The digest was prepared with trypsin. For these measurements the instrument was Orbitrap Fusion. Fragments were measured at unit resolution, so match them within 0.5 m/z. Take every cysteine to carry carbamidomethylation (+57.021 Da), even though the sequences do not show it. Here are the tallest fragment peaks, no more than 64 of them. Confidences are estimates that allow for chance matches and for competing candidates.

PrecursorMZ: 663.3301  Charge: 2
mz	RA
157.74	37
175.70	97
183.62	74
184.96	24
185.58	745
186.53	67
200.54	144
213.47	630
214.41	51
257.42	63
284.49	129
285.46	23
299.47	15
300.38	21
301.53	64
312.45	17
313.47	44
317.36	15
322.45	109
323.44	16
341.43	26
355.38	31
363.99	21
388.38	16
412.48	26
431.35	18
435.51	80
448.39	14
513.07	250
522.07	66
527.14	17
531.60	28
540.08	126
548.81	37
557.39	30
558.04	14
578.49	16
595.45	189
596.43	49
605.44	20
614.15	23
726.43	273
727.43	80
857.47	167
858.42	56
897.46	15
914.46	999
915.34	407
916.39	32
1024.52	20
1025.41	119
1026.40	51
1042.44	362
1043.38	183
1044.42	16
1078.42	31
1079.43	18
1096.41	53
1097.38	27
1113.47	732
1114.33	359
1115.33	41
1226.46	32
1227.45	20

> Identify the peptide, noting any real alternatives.
VLAQGMMCLFR
Probability: 99%

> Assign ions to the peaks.
y7	914.46
y9	1113.47
b2	213.47
y7 isotope	915.34
y8	1042.44
y9 isotope	1114.33
y5	726.43
y4	595.45
y8 isotope	1043.38
y6	857.47
b3	284.49
y8-NH3	1025.41
y2	322.45
y5 isotope	727.43
y3	435.51
y8 2+	522.07
y6 isotope	858.42
y8-NH3 isotope	1026.40
y4 isotope	596.43
y9 2+	557.39
b4	412.48
y10 2+	614.15
y5 2+	363.99
y8-H2O	1024.52

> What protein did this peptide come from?
Integrator complex subunit 4 (IntS4, Q9W3E1, Drosophila melanogaster), residues 190 to 200.